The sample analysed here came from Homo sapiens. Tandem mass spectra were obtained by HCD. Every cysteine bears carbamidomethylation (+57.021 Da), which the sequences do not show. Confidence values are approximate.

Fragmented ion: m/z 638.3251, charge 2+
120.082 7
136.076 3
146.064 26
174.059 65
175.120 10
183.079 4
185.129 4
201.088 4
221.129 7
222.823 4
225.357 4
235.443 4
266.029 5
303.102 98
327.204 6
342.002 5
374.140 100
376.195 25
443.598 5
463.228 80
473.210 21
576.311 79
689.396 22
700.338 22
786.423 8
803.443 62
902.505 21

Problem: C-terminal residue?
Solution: R (arginine).

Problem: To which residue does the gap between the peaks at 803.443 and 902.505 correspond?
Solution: It works out to 99.062, which fits valine (V) (residue mass 99.068).

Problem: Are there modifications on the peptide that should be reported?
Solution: Yes. Mods: acetylation on the N-terminus.

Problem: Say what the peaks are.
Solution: 175.120 [y1], 376.195 [y3], 463.228 [y4], 576.311 [y5], 689.396 [y6], 803.443 [y7], 902.505 [y8], 174.059 [b1], 303.102 [b2], 374.140 [b3], 473.210 [b4], 700.338 [b6], 146.064 [a1], 183.079 [internal-EA-H2O], 201.088 [internal-EA], 327.204 [internal-VNL]

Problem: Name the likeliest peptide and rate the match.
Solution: [+42.0106]-MEAVNLLSSNR
Est. probability: 0.99
Competing matches: nothing close

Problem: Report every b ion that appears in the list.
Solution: b1, b2, b3, b4 and b6.

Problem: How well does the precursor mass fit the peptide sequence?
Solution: The deviation from the calculated m/z of 638.3217 is +5.3 ppm.

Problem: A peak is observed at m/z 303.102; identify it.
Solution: The peak at m/z 303.102 belongs to b2, i.e. the first 2 residues (ME), charge 1+.